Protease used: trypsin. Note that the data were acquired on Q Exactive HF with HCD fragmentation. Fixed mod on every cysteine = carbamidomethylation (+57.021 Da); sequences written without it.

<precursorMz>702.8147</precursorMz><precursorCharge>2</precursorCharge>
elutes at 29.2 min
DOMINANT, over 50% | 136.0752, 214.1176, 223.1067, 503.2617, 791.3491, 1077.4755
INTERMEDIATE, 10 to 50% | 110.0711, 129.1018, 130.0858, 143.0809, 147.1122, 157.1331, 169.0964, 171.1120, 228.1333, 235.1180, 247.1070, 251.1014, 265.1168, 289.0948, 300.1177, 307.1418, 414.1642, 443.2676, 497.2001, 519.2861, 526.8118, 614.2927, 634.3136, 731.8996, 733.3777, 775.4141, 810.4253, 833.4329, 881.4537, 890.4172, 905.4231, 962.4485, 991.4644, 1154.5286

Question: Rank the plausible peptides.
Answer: SYYTVCQPVCK
Posterior probability: 99%

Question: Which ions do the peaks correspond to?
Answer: {"223.1067": "a2", "136.0752": "imm Y", "503.2617": "y4", "791.3491": "y6", "251.1014": "b2", "991.4644": "y8", "307.1418": "y2", "890.4172": "y7", "147.1122": "y1", "129.1018": "y1-H2O", "1154.5286": "y9", "497.2001": "b4-H2O", "265.1168": "internal YT", "130.0858": "y1-NH3", "247.1070": "internal YT-H2O", "414.1642": "b3", "289.0948": "internal CQ"}

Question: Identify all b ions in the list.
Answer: b2 and b3.

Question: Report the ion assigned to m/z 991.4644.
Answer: The m/z 991.4644 peak is y8, meaning the last 8 residues (TVCQPVCK), charge 1+.

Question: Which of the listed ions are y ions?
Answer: y1, y2, y4, y6, y7, y8 and y9.